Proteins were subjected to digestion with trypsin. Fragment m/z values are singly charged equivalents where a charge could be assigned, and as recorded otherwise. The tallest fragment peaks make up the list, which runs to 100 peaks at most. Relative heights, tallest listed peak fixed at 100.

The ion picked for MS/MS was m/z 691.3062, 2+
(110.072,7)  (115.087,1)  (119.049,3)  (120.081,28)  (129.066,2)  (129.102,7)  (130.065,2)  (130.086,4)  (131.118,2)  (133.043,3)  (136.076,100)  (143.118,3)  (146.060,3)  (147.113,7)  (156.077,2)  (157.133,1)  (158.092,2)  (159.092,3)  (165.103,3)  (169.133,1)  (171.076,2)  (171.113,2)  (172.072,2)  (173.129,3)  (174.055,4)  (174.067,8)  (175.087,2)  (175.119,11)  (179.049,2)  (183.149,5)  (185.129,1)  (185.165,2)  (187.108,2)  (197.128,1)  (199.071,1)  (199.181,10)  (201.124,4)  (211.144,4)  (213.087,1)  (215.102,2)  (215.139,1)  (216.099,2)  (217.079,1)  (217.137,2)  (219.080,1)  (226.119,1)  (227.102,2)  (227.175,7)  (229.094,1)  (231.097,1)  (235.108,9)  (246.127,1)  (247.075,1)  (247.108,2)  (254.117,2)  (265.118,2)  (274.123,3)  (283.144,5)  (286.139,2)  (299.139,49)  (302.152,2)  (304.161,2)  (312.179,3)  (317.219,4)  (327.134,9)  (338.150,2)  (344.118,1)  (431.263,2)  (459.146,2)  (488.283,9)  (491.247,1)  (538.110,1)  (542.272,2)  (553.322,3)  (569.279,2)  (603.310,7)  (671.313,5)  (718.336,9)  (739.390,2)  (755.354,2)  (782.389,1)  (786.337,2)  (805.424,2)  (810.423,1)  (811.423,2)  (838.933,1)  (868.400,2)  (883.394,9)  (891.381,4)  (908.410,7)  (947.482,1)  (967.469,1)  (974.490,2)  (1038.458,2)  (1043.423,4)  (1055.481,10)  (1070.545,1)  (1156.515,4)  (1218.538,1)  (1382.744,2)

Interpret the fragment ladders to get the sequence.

A precursor at m/z 691.3062 with charge 2+ means a neutral mass of 1380.598 Da.

y series, reading in from the C-terminus, initial value water plus a proton (19.018):
y1 147.113: +128.095 = K
y3 317.219: +170.106 = perhaps A + V, or G + L/I (order unknown)
y4 431.263: +114.044 = N
y5 488.283: +57.020 = G
y6 603.310: +115.027 = D
y7 718.336: +115.026 = D
y8 908.410: +190.074 = W(+3.99)
y9 1055.481: +147.071 = F
y10 1218.538: +163.057 = Y
MH+ minus the last y ion: 163.07 = Y

The steps fix YYFW(kyn)DDGN<gap 170.106>K, where a mass stands for residues that they leave open.

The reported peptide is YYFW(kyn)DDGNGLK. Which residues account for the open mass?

GL weighs 170.106, for the gap of 170.106.
Peptide mass: 1380.599 Da (calculated).

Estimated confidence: 90%
Fragment matches: 120.081 -> imm(F); 129.102 -> y1-H2O; 130.086 -> y1-NH3; 136.076 -> imm(Y); 143.118 -> GL-CO internal; 147.113 -> y1; 159.092 -> imm(W); 171.113 -> GL internal; 172.072 -> GN internal; 229.094 -> GNG internal; 299.139 -> a2; 317.219 -> y3; 327.134 -> b2; 338.150 -> FW(kyn) internal; 344.118 -> DGNG internal; 431.263 -> y4; 488.283 -> y5; 603.310 -> y6; 718.336 -> y7; 891.381 -> y8-NH3; 908.410 -> y8; 1038.458 -> y9-NH3; 1055.481 -> y9; 1218.538 -> y10